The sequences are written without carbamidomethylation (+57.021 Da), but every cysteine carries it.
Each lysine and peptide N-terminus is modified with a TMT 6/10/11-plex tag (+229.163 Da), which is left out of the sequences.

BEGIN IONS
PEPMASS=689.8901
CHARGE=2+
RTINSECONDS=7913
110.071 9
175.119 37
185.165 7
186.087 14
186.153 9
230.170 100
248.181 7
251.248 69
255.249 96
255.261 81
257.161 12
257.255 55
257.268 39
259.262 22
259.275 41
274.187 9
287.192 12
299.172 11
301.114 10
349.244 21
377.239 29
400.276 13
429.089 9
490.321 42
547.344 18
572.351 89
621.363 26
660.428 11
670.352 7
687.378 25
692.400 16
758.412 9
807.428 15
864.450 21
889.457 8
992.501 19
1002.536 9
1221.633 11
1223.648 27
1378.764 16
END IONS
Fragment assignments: y1 +R 175.119, y2 +V 274.187, y5 +GQL 572.351, y6 +N(+0.98) 687.378, y7 +A 758.412, y8 +M 889.457, y9 +L 1002.536, b1 +F 377.239, b2 +L 490.321, b3 +M 621.363, b4 +A 692.400, b5 +N(+0.98) 807.428, b6 +G 864.450, b7 +Q 992.501, y2-NH3 257.161, y6-NH3 670.352, a1 349.244, parent 1378.764, GQL internal 299.172, N(+0.98)GQ internal 301.114, cleaved tag 230.170
Sequences that fit:
* FLMAN(+0.98)GQLVR (confidence 0.99)
Mods: deamidation on N5; Formula: C59[13C]4H104N15[15N]O16S; Calculated mass: 1377.7641 Da; Precursor mass error: +1.1 ppm; Matched intensity: 49%; Bond coverage: 9 of 9; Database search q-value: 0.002; From protein: Rab GDP dissociation inhibitor (A0A3Q2CAZ5); Protein's organism: Cyprinodon variegatus; Measured neutral mass: 1377.766 Da; Stretches of unproven order: none

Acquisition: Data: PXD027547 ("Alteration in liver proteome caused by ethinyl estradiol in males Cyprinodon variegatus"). Organism(s): Cyprinodon variegatus. Sample conditions: run type: fraction series; material: liver; sex: male; TMT mix: 5 ethinyl estradiol 100 ng/L pools and 5 solvent control (DMSO) pools; time: 7 days exposure. The protein sample was treated with trypsin for digestion. Source instrument: LTQ Orbitrap Elite.